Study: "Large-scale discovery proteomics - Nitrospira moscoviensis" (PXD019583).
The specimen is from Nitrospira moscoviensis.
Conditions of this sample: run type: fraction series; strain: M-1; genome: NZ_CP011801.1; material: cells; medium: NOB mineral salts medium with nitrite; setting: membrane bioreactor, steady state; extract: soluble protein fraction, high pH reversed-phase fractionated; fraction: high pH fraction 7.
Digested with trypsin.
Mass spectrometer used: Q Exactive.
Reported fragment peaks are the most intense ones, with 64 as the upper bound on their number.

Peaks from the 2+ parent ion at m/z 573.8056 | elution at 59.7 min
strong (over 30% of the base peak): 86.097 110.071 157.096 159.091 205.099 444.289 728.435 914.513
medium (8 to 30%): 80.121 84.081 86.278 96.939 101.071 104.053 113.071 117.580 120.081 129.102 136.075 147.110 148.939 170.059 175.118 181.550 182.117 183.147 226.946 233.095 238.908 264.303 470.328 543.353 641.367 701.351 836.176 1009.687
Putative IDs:
1. TMWGQVGVIR (confidence 99%)
Modifications: none
Elemental formula: C51H83N15O13S
Cleavages seen: 5 of 9
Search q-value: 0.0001
Protein match: L-aspartate oxidase (nadB, A0A0K2GI08)
Order not shown by the fragments: T1-M2, G4-Q5, G7-I9
Peak annotations: 175.118 y(1); 444.289 y(4); 543.353 y(5); 728.435 y(7); 914.513 y(8); 233.095 b(2); 205.099 a(2); 129.102 int. VG-CO; 157.096 int. VG; 86.097 immonium L/I; 101.071 immonium Q; 104.053 immonium M; 159.091 immonium W